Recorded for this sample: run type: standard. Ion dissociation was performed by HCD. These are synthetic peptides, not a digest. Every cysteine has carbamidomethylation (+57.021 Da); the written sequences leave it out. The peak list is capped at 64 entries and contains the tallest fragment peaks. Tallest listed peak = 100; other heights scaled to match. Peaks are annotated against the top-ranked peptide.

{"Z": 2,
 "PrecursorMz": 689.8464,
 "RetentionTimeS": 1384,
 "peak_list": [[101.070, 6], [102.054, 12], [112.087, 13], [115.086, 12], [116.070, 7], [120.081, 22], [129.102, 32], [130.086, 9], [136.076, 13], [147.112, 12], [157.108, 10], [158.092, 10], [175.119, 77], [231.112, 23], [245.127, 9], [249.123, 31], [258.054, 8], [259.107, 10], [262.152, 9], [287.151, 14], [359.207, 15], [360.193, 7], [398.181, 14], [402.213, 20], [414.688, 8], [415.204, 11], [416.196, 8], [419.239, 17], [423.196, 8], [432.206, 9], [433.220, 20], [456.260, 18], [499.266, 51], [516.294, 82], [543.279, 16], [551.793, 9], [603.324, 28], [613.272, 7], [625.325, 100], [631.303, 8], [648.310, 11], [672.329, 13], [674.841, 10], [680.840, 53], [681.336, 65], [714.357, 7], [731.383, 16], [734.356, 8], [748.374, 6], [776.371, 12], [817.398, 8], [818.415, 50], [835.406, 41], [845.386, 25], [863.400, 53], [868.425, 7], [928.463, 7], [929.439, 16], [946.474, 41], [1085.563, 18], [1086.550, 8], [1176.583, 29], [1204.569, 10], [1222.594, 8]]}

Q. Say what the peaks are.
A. y1 175.119, y3 419.239, y4 516.294, y5 603.324, y6 731.383, y7 818.415, y8 946.474, y9++ 551.793, y10++ 625.325, b3 433.220, b5 648.310, b6 776.371, b7 863.400, b7++ 432.206, b10 1204.569, y1-H2O 157.108, y1-NH3 158.092, y3-NH3 402.213, y4-NH3 499.266, y6-NH3 714.357, y8-H2O 928.463, y8-NH3 929.439, y9-NH3++ 543.279, b2-H2O 259.107, b3-H2O 415.204, b3-NH3 416.196, b7-H2O 845.386, b7-H2O++ 423.196, a1 102.054, a2 249.123, a6 748.374, a7 835.406, a10 1176.583, precursor-H2O++ 680.840, precursor-NH3++ 681.336, int PF 245.127, immonium Q 101.070, immonium R-NH3 112.087, immonium F 120.081

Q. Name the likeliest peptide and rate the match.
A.
  EFRQSQSPPFR, 99%

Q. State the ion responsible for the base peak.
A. The ion at m/z 625.325 is y10++, corresponding to the last 10 residues (FRQSQSPPFR), charge 2+.

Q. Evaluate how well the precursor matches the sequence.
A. Calc. m/z 689.8468, error -0.5 ppm.